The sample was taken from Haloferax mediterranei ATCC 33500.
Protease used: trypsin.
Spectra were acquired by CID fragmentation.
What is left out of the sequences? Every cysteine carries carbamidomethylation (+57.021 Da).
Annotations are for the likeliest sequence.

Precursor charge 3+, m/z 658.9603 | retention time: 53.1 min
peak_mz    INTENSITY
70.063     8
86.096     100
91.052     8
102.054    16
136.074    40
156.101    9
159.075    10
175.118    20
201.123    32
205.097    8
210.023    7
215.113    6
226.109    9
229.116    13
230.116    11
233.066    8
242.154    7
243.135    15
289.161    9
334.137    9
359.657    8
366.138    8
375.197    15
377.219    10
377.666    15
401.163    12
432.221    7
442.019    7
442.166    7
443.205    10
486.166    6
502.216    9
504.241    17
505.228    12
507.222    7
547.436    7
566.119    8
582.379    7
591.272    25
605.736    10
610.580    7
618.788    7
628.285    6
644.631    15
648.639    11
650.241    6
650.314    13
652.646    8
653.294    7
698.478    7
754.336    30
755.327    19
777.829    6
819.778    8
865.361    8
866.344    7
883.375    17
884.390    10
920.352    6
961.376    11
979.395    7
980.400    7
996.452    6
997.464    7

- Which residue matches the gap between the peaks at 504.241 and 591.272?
  The two peaks differ by 87.031; this matches serine (S), residue mass 87.032.

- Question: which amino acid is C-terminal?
  Arginine (R)

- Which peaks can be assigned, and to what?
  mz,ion
175.12,y1 +R
375.20,y3 +AE
504.24,y4 +E
591.27,y5 +S
754.34,y6 +Y
377.67,y6²⁺
883.38,y7 +E
996.45,y8 +I
229.12,b2 +DL
401.16,b4 +DG
502.22,b5 +T
979.40,b10
865.36,y7-H2O
866.34,y7-NH3
961.38,b10-H2O
201.12,a2
159.08,int GT
86.10,imm L/I
102.05,imm E
136.07,imm Y
980.40,b10 13C
997.46,y8 13C

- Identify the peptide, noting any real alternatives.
  DLDGTYEGGAIEYSEAER, probability 0.99

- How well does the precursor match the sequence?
  Expected m/z 658.9570; deviation +5.1 ppm.